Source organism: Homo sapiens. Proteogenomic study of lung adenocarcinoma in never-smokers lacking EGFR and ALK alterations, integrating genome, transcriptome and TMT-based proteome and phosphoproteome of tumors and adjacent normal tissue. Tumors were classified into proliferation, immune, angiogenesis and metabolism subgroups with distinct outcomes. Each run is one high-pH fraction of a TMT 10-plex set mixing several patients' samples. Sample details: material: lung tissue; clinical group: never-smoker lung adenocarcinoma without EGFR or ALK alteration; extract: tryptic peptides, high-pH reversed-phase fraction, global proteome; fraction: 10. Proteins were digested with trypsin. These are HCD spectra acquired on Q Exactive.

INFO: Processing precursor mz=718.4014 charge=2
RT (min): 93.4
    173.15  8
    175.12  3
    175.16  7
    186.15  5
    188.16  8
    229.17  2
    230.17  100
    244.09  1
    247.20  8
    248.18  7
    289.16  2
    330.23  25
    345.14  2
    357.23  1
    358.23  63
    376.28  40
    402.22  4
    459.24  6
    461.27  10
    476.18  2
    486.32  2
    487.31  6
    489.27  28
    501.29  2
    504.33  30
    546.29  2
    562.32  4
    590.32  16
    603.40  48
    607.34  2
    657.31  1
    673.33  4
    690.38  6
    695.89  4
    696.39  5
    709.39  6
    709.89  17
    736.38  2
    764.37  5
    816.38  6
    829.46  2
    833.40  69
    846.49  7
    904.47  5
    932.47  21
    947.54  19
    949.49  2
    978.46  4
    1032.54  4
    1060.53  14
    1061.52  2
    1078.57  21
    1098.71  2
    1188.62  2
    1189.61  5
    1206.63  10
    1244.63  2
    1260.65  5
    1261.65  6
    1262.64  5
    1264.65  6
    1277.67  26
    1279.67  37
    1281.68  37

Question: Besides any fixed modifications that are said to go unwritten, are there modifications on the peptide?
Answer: Yes - a TMT 6/10/11-plex tag on the N-terminus and a TMT 6/10/11-plex tag on K8.

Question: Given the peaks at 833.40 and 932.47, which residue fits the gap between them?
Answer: The spacing comes out at 99.07. That corresponds to valine (V), residue mass 99.07.

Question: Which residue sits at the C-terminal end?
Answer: Residue: lysine (K).

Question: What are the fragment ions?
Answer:
230.17: cleaved tag
833.40: b5+
358.23: b1+
603.40: y3+
376.28: y1+
504.33: y2+
489.27: b2+
330.23: a1+
932.47: b6+
1078.57: y7+
947.54: y6+
709.89: precursor-NH3++
590.32: b3+
1060.53: b7+
461.27: a2+
846.49: y5+
487.31: y2-NH3+
709.39: precursor-H2O++
816.38: b5-NH3+
904.47: a6+
562.32: a3+
1032.54: a7+
829.46: y5-NH3+
476.18: internal MTQD
486.32: y2-H2O+
345.14: internal TQD
244.09: internal QD

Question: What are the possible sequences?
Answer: (+229.16)-QMTQDVQK(+229.16) (confidence 99%)

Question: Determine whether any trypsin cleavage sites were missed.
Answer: Zero.

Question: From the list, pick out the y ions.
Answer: y1, y2, y3, y5, y6 and y7.